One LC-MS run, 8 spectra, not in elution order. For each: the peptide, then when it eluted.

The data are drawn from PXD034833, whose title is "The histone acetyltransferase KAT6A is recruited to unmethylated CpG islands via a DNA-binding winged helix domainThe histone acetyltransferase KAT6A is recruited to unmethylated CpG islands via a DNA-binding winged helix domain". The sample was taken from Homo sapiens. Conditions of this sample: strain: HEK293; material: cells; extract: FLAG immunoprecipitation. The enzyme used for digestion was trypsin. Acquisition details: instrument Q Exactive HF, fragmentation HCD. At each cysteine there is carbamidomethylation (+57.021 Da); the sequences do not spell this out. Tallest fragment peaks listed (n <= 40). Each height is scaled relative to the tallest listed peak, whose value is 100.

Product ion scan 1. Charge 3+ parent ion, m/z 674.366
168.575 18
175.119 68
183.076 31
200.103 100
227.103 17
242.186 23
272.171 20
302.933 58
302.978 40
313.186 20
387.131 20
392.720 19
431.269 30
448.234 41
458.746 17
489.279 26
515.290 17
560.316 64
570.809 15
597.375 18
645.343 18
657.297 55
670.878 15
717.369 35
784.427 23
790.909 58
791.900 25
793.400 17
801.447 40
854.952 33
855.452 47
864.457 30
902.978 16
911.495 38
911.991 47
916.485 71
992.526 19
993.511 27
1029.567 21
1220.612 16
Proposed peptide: AQLKFFEQLDQIEKQR (confidence 0.99)
Peaks accounted for: 175.119 y1+, 183.076 b2-NH3+, 200.103 b2+, 242.186 int. LK, 313.186 b3+, 392.720 y6-NH3++, 431.269 y3+, 458.746 y7++, 515.290 y8++, 560.316 y4+, 570.809 y9-NH3++, 717.369 y11++, 784.427 y6-NH3+, 790.909 y12++, 801.447 y6+, 854.952 y13++, 855.452 y13++ iso1, 864.457 b7+, 902.978 y14-NH3++, 911.495 y14++, 911.991 y14++ iso1, 916.485 y7+, 992.526 b8+, 1029.567 y8+, 1220.612 b10+
Retention time: 64.2 min

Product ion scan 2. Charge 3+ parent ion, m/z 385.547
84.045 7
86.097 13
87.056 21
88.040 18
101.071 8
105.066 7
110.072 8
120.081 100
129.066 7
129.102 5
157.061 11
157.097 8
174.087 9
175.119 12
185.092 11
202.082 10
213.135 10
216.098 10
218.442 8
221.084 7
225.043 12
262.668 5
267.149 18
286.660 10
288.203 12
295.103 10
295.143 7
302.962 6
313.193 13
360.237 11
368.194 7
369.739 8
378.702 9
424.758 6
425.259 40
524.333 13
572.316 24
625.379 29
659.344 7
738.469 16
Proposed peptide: NSSQLTVHLR (confidence 0.99)
Peaks accounted for: 84.045 Imm-Q-NH3, 86.097 Imm-L/I, 87.056 a1+, 101.071 Imm-Q, 110.072 Imm-H, 174.087 a2+, 175.119 y1+, 202.082 b2+, 213.135 y3++, 216.098 int. SQ, 262.668 y4++, 288.203 y2+, 313.193 y5++, 369.739 y6++, 424.758 y7-H2O++, 425.259 y3+, 524.333 y4+, 625.379 y5+, 738.469 y6+
Retention time: 39.9 min

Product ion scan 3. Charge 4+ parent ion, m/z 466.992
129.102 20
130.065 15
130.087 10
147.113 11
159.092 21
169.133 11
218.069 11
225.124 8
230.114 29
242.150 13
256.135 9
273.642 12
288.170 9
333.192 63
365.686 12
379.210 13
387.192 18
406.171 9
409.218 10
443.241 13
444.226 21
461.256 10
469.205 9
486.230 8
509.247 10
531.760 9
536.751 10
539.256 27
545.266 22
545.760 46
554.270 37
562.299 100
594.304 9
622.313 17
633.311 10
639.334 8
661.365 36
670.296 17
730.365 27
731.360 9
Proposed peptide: IQHGWKEGNGPVTQWK (confidence 0.99)
Peaks accounted for: 129.102 y1-H2O+, 130.087 y1-NH3+, 147.113 y1+, 159.092 Imm-W, 225.124 b2-NH3+, 230.114 int. TQ, 242.150 b2+, 333.192 y2+, 379.210 b3+, 443.241 y3-H2O+, 444.226 y3-NH3+, 461.256 y3+, 545.266 y4-NH3+, 545.760 b10-NH3++, 554.270 b10++, 562.299 y4+, 622.313 b5+, 661.365 y5+
Retention time: 43.2 min

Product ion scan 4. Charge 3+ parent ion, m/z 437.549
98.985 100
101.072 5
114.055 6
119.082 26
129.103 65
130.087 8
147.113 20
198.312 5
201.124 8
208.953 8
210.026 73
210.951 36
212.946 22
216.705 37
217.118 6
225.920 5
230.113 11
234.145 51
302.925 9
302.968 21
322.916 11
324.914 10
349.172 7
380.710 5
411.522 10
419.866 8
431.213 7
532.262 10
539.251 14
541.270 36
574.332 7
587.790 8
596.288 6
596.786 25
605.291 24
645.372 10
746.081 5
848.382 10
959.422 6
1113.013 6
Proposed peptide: TQERFGDKDSK (confidence 0.99)
Peaks accounted for: 101.072 Imm-Q, 129.103 y1-H2O+, 130.087 y1-NH3+, 147.113 y1+, 217.118 y2-NH3+, 230.113 b2+, 234.145 y2+, 349.172 y3+, 532.262 y9-H2O++, 539.251 b9++, 541.270 y9++, 596.288 y10-H2O++, 596.786 y10-NH3++, 605.291 y10++
Retention time: 22.5 min

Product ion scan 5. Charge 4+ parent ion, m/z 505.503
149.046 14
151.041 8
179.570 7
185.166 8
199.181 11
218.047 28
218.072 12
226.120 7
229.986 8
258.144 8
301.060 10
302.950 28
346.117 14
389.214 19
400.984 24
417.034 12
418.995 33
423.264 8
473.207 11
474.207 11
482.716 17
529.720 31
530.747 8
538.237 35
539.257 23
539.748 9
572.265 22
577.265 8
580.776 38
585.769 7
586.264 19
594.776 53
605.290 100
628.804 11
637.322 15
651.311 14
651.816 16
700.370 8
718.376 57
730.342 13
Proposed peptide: SNRDKECGQLLISENQK (confidence 0.99)
Peaks accounted for: 258.144 y2-NH3+, 346.117 int. CGQ, 389.214 y3+, 473.207 b4+, 474.207 b8++, 529.720 b9-NH3++, 538.237 b9++, 585.769 b10-H2O++, 586.264 b10-NH3++, 594.776 b10++, 605.290 y5+, 651.311 b11++, 651.816 b11++ iso1, 700.370 y6-H2O+, 718.376 y6+, 730.342 b6+
Retention time: 37.9 min

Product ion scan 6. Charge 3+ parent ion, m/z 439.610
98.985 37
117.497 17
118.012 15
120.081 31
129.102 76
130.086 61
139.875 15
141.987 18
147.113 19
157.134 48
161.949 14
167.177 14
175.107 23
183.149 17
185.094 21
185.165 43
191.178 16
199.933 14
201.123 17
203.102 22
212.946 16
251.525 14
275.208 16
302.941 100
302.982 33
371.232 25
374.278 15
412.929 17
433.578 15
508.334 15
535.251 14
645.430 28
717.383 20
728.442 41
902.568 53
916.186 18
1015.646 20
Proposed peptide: TTVISAVGTIVKK (confidence 0.99)
Peaks accounted for: 129.102 y1-H2O+, 130.086 y1-NH3+, 147.113 y1+, 175.107 a2+, 185.094 b2-H2O+, 203.102 b2+, 275.208 y2+, 371.232 int. VISA, 374.278 y3+, 508.334 y10++, 645.430 y6+, 902.568 y9+, 1015.646 y10+
Retention time: 54.4 min

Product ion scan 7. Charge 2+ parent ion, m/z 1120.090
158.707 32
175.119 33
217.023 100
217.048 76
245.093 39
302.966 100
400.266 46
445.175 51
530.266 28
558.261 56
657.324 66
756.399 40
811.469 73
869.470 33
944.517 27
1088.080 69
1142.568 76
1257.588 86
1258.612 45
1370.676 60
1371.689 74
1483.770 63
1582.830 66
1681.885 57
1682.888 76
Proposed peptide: M[+15.9949]PAEIVVLLDSEDNPSLPKR (confidence 0.99)
Peaks accounted for: 175.119 y1+, 245.093 b2+, 400.266 y3+, 445.175 b4+, 558.261 b5+, 657.324 b6+, 756.399 b7+, 811.469 y7+, 869.470 b8+, 1088.080 precursor-CH4SO++, 1142.568 y10+, 1257.588 y11+, 1370.676 y12+, 1371.689 y12+ iso1, 1483.770 y13+, 1582.830 y14+, 1681.885 y15+, 1682.888 y15+ iso1
Retention time: 67.5 min

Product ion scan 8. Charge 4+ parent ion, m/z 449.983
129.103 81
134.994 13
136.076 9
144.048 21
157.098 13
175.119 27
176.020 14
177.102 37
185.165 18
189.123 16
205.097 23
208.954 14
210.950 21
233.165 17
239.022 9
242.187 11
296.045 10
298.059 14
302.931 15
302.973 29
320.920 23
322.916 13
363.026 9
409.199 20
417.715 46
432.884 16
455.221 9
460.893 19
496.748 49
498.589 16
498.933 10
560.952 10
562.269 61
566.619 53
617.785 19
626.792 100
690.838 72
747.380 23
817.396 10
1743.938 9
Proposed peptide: VGFLKEMGTPGYRGER (confidence 0.99)
Peaks accounted for: 129.103 a2+, 136.076 Imm-Y, 157.098 b2+, 175.119 y1+, 177.102 int. GF-CO, 205.097 int. GF, 242.187 int. LK, 409.199 y7-NH3++, 417.715 y7++, 460.893 y12+++, 496.748 y9++, 498.589 b14+++, 562.269 y10++, 566.619 y15+++, 617.785 y11-H2O++, 626.792 y11++, 690.838 y12++, 747.380 b14++, 817.396 y7-NH3+
Retention time: 49.2 min